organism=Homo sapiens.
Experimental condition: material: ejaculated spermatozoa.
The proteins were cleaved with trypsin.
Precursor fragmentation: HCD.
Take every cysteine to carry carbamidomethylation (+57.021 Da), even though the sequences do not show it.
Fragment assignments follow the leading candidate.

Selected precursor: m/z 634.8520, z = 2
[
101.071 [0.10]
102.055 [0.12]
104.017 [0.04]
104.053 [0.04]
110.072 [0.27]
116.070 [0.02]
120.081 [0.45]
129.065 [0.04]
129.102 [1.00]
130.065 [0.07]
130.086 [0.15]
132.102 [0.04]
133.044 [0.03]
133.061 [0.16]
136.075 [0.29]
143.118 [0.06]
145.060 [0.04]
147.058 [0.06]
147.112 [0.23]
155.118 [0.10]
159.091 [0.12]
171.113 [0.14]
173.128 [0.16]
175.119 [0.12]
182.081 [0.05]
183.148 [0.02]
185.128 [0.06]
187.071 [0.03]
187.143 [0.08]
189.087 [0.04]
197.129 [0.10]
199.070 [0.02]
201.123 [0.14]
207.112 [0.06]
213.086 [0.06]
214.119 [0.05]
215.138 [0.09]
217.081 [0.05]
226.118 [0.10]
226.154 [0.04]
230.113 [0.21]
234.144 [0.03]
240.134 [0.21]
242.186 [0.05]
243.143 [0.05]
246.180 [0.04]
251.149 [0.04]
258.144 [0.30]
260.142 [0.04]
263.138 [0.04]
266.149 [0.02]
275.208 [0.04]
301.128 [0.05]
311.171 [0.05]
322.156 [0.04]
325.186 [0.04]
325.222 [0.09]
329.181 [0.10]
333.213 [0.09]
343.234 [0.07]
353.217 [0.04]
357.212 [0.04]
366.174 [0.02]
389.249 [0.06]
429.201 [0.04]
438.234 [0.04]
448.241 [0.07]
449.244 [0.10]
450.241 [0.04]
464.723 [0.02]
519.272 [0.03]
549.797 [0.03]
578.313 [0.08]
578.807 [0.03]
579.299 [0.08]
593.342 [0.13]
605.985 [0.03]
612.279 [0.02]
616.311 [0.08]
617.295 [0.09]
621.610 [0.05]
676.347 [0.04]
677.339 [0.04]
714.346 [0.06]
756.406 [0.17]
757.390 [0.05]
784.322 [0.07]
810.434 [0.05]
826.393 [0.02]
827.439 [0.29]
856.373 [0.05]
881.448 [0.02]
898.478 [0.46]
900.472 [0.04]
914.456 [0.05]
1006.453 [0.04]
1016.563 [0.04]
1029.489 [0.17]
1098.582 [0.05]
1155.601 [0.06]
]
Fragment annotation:
y1 +K 147.112
y2 +K 275.208
y3 +N 389.249
y5 +GF 593.342
y6 +Y 756.406
y7 +A 827.439
y8 +A 898.478
y10 +SI 1098.582
y10 2+ 549.797
y11 +G 1155.601
y11 2+ 578.313
b2 +LG 171.113
b3 +S 258.144
y1-H2O 129.102
y1-NH3 130.086
y8-NH3 881.448
b3-H2O 240.134
b4-H2O 353.217
a2 143.118
int(GSIA) 329.181
F immonium 120.081
Y immonium 136.075
Call: LGSIAAYGFNKK
Confidence in the match: 99%
Lower-ranked matches: none found
Modifications: none; Elemental formula: C59H93N15O16; Precursor error: -2.4 ppm; Intensity explained: 47%; Cleavages seen: 10 of 11; Protein: Cytosolic 5'-nucleotidase 1B (NT5C1B, Q96P26); Position in protein: 596-607; Residues whose order the peaks leave open: G8-F9